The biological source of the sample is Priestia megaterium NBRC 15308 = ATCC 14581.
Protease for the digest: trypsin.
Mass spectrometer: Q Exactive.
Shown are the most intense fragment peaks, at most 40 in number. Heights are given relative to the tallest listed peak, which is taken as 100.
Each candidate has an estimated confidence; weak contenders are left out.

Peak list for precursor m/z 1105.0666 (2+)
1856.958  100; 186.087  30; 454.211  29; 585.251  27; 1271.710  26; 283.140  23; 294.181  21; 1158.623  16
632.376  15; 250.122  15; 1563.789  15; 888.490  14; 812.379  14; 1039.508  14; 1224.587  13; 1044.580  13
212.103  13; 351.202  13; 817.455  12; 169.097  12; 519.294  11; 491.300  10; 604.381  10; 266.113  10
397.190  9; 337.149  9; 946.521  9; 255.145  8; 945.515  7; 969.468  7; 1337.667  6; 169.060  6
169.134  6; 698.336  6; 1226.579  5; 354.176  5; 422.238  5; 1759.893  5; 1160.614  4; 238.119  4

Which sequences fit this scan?
ANPAPPVGPALGQAGVNIMGFCK
Assignment confidence: 99%

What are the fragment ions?
169.06 (b2-NH3), 186.09 (b2), 250.12 (y2), 255.15 (a3), 266.11 (b3-NH3), 283.14 (b3), 294.18 (int PPV), 337.15 (b4-NH3), 351.20 (int PPVG), 354.18 (b4), 397.19 (y3), 422.24 (int PVGPA), 454.21 (y4), 519.29 (int PAPPVG), 585.25 (y5), 698.34 (y6), 812.38 (y7), 1039.51 (y10), 1224.59 (y12), 1337.67 (y13)

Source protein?
Large ribosomal subunit protein uL11 (rplK, A0A0B6AT14), residues 18 to 40.

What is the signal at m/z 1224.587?
m/z 1224.587 is y12: the last 12 residues (GQAGVNIMGFCK), charge 1+.

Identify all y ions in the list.
y2, y3, y4, y5, y6, y7, y10, y12 and y13.

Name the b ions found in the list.
b2, b3 and b4.